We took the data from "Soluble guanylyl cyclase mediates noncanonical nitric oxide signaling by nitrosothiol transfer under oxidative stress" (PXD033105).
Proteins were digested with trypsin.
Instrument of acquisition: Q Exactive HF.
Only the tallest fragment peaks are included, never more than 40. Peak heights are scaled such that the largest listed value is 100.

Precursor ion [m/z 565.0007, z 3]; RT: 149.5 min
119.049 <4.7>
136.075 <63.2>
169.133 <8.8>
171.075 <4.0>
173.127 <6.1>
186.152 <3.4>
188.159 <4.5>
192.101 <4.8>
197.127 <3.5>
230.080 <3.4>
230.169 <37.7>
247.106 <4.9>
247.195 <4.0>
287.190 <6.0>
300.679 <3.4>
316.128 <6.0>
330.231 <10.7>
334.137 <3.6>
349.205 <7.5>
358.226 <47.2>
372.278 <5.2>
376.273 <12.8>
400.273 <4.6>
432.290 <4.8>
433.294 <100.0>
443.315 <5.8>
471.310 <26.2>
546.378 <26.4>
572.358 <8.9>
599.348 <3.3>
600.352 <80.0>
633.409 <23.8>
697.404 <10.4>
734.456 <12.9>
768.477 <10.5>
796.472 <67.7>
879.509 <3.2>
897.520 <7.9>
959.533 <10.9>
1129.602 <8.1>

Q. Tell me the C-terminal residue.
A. Lysine [K].

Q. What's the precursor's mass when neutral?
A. 1691.980 Da, calculated as (m/z − 1.00728) × 3.

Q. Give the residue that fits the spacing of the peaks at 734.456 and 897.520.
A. That is a gap of 163.064, so it matches tyrosine (Y) (residue mass 163.063).

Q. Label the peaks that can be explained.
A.
433.29  y2+
600.35  b3+
796.47  b5+
136.08  immonium Y
358.23  b1+
230.17  tag ion
546.38  y3+
471.31  b2+
633.41  y4+
734.46  y5+
376.27  y1+
959.53  b6+
330.23  a1+
768.48  a5+
697.40  b4+
572.36  a3+
169.13  PV-CO internal
1129.60  b8-H2O+
897.52  y6+
443.32  a2+
197.13  PV internal
879.51  y6-H2O+

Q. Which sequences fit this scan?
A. (+229.16)-QLEPVYTSLGK(+229.16)
How sure: 0.99

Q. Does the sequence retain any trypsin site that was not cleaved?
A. Missed sites: 0.

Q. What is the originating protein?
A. Protein disulfide-isomerase A4 (Pdia4, P38659, Rattus norvegicus), residues 558 to 568.

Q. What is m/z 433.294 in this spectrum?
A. Ion: y2+. m/z: 433.294. Corresponds to the last 2 residues (GK), charge 1+.

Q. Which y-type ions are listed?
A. y1, y2, y3, y4, y5 and y6.